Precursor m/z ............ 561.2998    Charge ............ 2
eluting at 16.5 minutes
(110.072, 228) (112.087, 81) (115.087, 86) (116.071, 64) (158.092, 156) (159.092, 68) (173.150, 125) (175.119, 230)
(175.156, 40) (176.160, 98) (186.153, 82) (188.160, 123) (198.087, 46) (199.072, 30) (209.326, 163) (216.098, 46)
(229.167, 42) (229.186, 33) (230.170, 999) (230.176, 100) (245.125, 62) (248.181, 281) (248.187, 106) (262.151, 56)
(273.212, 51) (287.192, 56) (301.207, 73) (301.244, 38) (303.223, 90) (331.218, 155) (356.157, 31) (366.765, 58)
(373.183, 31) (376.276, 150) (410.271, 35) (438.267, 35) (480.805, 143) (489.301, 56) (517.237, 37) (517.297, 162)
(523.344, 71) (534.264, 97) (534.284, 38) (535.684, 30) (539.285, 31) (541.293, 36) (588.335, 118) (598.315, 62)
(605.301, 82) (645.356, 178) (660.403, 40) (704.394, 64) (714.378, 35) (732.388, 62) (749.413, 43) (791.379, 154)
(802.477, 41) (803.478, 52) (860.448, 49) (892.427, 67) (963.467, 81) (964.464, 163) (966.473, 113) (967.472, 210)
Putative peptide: [TMT6plex]-TWAGSQSR 0.99
Modifications: a TMT 6/10/11-plex tag on the N-terminus
Theoretical neutral mass: 1120.5828 Da
Error: +2.0 ppm
Share of listed intensity explained: 48%
Organism: Homo sapiens
Residues the ladder does not order: none
Peak identities:
immonium R-NH3	112.087
y_1-NH3	158.092
immonium W	159.092
y_1	175.119
int. AGS-H2O	198.087
int. AGS	216.098
cleaved tag	230.170
y_2-NH3	245.125
y_2	262.151
a_1	303.223
b_1	331.218
y_3-NH3	373.183
a_2	489.301
y_5-NH3	517.237
b_2	517.297
y_5	534.264
b_3	588.335
y_6	605.301
b_4	645.356
a_5	704.394
b_5-H2O	714.378
b_5	732.388
y_7	791.379
b_6	860.448

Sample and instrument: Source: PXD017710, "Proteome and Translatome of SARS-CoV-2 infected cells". Source organism: Homo sapiens. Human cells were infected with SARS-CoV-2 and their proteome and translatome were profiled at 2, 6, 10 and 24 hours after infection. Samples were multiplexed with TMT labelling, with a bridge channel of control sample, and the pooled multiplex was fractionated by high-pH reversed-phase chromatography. Protein digestion was performed with trypsin. Instrument used: Q Exactive HF. Fragmentation used: HCD.